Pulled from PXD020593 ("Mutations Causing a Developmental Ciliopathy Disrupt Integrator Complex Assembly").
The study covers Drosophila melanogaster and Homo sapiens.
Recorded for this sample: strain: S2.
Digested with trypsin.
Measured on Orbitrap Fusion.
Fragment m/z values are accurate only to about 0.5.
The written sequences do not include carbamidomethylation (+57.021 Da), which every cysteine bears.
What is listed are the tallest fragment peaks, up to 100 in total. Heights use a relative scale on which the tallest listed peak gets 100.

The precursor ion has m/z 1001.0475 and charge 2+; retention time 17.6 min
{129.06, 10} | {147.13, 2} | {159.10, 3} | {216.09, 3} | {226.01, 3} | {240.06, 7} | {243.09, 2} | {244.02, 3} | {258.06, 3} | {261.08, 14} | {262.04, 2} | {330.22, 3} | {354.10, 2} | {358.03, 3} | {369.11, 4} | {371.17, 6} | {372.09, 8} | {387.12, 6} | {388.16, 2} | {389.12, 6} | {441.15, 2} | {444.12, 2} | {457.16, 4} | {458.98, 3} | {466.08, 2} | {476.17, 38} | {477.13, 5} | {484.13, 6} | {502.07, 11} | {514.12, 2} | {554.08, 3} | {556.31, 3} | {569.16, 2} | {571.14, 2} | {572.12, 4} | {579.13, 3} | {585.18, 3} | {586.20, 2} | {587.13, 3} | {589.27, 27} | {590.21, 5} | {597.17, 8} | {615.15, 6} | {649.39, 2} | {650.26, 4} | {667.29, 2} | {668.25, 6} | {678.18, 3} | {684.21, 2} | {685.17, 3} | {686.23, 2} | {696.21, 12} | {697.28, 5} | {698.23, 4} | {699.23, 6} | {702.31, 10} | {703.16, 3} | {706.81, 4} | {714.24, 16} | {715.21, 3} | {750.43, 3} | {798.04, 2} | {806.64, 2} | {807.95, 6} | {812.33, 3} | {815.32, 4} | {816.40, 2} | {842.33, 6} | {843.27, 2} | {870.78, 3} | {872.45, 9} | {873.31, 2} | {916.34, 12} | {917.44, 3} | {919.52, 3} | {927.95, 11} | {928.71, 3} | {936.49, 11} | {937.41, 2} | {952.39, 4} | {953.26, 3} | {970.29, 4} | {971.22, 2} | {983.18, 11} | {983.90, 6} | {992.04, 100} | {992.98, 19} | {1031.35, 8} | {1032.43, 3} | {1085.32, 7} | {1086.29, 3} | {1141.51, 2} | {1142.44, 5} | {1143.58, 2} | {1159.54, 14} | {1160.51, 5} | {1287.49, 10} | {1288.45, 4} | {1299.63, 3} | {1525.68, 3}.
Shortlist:
- EKEDLVKQDTLILSQNK (99%)
Modified residues: none
Elemental formula: C86H149N23O31
Precursor error: +0.7 ppm
Intensity explained: 67%
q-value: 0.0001
Species: Drosophila melanogaster
Precursor neutral mass: 2000.080 Da
Order taken from the database: Q8-D9
Matched peaks: 129.06 -> y1-H2O | 147.13 -> y1 | 240.06 -> b2-H2O | 243.09 -> y2-H2O | 244.02 -> y2-NH3 | 258.06 -> b2 | 261.08 -> y2 | 369.11 -> b3-H2O | 371.17 -> y3-H2O | 372.09 -> y3-NH3 | 387.12 -> b3 | 389.12 -> y3 | 476.17 -> y4 | 477.13 -> y4+i | 484.13 -> b4-H2O | 502.07 -> b4 | 587.13 -> a5 | 589.27 -> y5 | 590.21 -> y5+i | 597.17 -> b5-H2O | 615.15 -> b5 | 696.21 -> b6-H2O | 702.31 -> y6 | 703.16 -> y6+i | 714.24 -> b6 | 715.21 -> b6+i | 815.32 -> y7 | 816.40 -> y7+i | 842.33 -> b7 | 843.27 -> b7+i | 872.45 -> y15(2+) | 916.34 -> y8 | 917.44 -> y8+i | 936.49 -> y16(2+) | 952.39 -> b8-H2O | 992.04 -> p-H2O(2+) | 1141.51 -> y10-H2O | 1142.44 -> y10-NH3 | 1143.58 -> y10-NH3+i | 1159.54 -> y10 | 1160.51 -> y10+i | 1287.49 -> y11 | 1288.45 -> y11+i | 1299.63 -> b11 | 1525.68 -> b13